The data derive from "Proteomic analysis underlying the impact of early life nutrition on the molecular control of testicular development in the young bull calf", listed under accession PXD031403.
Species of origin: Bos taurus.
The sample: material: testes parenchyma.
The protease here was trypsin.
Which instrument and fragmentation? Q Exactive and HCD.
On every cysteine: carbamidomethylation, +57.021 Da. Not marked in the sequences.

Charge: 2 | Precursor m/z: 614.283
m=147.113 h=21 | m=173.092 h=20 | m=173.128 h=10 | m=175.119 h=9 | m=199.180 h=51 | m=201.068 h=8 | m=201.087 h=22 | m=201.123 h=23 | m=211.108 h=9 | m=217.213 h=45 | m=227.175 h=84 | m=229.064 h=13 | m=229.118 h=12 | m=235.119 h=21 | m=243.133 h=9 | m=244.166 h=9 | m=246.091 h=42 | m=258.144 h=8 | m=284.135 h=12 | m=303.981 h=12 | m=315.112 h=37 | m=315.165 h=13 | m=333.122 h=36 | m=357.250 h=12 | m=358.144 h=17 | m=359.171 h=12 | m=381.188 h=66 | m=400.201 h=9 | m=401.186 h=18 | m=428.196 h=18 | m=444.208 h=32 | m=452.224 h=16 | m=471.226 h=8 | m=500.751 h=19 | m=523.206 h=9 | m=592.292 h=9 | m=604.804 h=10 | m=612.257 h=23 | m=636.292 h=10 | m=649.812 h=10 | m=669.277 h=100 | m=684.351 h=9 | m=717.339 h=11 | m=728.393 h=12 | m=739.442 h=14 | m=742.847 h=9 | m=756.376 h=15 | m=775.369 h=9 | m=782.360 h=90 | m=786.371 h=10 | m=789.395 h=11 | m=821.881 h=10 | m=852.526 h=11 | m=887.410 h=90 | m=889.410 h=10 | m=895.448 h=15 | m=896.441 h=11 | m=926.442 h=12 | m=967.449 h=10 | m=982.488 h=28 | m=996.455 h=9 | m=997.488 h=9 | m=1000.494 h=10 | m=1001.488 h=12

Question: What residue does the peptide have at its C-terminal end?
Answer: That is glutamine (Q).

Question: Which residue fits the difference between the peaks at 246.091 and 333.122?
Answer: The spacing comes out at 87.031. That corresponds to serine (S), residue mass 87.032.

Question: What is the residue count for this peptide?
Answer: Residue count: 11.

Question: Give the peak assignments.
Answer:
229.064 b2-NH3
246.091 b2
284.135 y2
315.112 b3-H2O
315.165 internal-NSL
333.122 b3
381.188 y3
428.196 b4-H2O
452.224 y4
612.257 y5
669.277 y6
782.360 y7
895.448 y8

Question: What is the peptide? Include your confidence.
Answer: MNSLLGCAPHQ (0.99)

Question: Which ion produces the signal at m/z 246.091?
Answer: m/z 246.091 corresponds to b2, i.e. the first 2 residues (MN), charge 1+.